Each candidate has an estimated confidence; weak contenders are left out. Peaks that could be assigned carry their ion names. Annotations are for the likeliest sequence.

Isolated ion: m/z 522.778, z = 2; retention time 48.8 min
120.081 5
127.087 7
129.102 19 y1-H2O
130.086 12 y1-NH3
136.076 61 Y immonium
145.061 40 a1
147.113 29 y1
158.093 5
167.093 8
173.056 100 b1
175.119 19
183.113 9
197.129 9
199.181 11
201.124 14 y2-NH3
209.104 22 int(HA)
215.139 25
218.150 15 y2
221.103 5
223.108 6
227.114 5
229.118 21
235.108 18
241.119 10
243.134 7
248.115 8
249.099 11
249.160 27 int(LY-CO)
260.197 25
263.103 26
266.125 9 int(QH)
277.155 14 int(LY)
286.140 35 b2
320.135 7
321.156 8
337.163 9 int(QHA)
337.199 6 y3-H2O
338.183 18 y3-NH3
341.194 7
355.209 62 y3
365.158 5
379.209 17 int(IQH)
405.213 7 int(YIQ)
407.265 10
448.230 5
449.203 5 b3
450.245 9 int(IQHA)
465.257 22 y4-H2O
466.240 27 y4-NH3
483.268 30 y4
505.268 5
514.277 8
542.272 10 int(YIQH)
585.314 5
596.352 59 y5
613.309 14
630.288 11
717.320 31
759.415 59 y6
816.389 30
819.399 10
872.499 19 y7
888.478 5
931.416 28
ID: [Carbamyl]-ELYIQHAK (high, 99%)
Formula: C47H73N13O14 | Species: Homo sapiens | Residues whose order the peaks leave open: none

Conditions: The sample under study is from Homo sapiens. The sample: clinical group: histologically normal; time: fetal; material: brain; extract: basic reversed-phase peptide fractionation; method: basic reversed-phase fractionation, LTQ Orbitrap Elite; fraction: 20. Peptides were generated by digestion with trypsin. The fragmentation method was HCD.